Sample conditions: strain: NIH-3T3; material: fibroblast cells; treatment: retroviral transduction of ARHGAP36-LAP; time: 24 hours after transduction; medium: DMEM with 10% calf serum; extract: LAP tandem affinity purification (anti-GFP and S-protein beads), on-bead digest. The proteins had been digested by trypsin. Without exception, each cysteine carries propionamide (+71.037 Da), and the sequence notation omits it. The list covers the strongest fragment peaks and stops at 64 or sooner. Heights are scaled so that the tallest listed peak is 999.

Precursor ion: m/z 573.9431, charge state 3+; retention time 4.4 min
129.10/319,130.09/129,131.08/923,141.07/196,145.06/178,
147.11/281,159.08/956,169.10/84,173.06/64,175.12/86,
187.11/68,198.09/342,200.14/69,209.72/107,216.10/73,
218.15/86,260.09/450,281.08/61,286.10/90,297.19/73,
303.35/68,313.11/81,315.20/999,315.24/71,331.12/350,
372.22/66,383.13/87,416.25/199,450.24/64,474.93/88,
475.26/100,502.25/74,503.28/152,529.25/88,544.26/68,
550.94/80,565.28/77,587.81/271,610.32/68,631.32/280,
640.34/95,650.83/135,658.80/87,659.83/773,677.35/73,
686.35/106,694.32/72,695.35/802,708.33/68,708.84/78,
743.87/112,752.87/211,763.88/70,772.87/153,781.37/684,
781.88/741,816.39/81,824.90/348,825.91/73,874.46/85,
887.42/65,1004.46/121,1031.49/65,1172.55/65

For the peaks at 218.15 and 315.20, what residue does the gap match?
The spacing of 97.05 matches proline (P), whose residue mass is 97.05.

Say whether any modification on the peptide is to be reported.
No modifications to list.

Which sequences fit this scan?
- ASGDAGSGSRPHHSTPAK | very high, 99%

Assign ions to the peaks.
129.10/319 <y1-H2O>,130.09/129 <y1-NH3>,131.08/923 <a2>,141.07/196 <b2-H2O>,145.06/178 <int SG>,
147.11/281 <y1>,159.08/956 <b2>,169.10/84 <int PA>,173.06/64 <int GD>,175.12/86 <?>,
187.11/68 <?>,198.09/342 <b3-H2O>,200.14/69 <y2-H2O>,209.72/107 <?>,216.10/73 <b3>,
218.15/86 <y2>,260.09/450 <int SGD>,281.08/61 <?>,286.10/90 <?>,297.19/73 <y3-H2O>,
303.35/68 <?>,313.11/81 <b4-H2O>,315.20/999 <y3>,315.24/71 <?>,331.12/350 <b4>,
372.22/66 <?>,383.13/87 <?>,416.25/199 <y4>,450.24/64 <?>,474.93/88 <?>,
475.26/100 <?>,502.25/74 <?>,503.28/152 <y5>,529.25/88 <?>,544.26/68 <?>,
550.94/80 <?>,565.28/77 <?>,587.81/271 <y11(2+)>,610.32/68 <?>,631.32/280 <y12(2+)>,
640.34/95 <y6>,650.83/135 <y13-H2O(2+)>,658.80/87 <?>,659.83/773 <y13(2+)>,677.35/73 <?>,
686.35/106 <y14-H2O(2+)>,694.32/72 <b15-H2O(2+)>,695.35/802 <y14(2+)>,708.33/68 <?>,708.84/78 <?>,
743.87/112 <y15-H2O(2+)>,752.87/211 <y15(2+)>,763.88/70 <?>,772.87/153 <y16-NH3(2+)>,781.37/684 <y16(2+)>,
781.88/741 <y16(2+) 13C>,816.39/81 <y17-NH3(2+)>,824.90/348 <y17(2+)>,825.91/73 <?>,874.46/85 <y8>,
887.42/65 <?>,1004.46/121 <?>,1031.49/65 <?>,1172.55/65 <?>

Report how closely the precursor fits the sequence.
The error is -0.6 ppm, given a calculated m/z of 573.9434.

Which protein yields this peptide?
General transcription factor 3C polypeptide 1 (Gtf3c1, Q8K284), residues 505 to 522.

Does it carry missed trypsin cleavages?
The peptide contains none.

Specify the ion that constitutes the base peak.
m/z: 315.20 | Ion: y3 | Description: the last 3 residues (PAK), charge 1+